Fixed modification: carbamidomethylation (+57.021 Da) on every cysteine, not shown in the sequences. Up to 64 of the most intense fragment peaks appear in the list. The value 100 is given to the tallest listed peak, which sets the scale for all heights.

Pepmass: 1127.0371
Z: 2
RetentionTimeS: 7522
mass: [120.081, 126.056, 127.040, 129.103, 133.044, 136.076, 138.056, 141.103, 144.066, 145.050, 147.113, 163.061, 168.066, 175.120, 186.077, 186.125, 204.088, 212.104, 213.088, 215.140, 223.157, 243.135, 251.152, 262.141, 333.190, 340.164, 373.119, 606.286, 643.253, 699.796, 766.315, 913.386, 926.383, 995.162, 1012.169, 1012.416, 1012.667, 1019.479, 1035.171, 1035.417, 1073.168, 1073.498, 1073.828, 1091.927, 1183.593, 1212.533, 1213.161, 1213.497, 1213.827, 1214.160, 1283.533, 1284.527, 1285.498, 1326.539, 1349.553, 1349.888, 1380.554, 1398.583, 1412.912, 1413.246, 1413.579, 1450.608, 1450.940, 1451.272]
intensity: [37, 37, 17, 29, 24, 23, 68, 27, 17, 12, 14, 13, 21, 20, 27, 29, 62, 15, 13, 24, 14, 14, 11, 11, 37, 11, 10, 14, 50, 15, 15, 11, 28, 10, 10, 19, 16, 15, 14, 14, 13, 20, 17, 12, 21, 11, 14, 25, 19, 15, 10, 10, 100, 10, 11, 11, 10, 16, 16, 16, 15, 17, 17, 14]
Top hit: no confident match

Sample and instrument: The sample originates from Bombyx mori. Conditions of this sample: extract: HILIC glycopeptide enrichment, trypsin in-solution digest. Peptides were produced with trypsin as the protease. For these measurements the instrument was Q Exactive HF and fragmentation was done by HCD.